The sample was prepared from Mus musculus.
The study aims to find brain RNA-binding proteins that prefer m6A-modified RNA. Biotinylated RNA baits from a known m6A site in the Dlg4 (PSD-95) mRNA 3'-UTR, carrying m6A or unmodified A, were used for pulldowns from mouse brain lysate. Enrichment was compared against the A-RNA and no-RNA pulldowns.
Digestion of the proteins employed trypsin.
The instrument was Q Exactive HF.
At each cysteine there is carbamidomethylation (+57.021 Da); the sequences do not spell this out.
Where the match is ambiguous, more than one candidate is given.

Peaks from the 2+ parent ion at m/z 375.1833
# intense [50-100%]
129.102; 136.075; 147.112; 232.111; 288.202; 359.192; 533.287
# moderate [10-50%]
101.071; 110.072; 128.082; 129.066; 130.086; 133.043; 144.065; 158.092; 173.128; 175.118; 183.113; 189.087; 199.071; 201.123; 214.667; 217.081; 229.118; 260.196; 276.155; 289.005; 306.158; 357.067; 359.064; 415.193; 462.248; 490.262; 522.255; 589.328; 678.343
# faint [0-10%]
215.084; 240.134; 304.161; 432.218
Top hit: DTAGVMR
How sure: 95%
Could also be: none in contention
Theoretical neutral mass: 748.3538 Da
Precursor error: -2.3 ppm
Protein: Protein phosphatase 1 regulatory subunit 12A (Ppp1r12a, Q9DBR7)
Species: Mus musculus
Measured neutral mass: 748.352 Da
Order taken from the database: D1-T2, G4-V5
Peaks accounted for:
533.287 y(5)
175.118 y(1)
462.248 y(4)
189.087 a(2)
217.081 b(2)
199.071 b(2)-H2O
306.158 y(2)
158.092 y(1)-NH3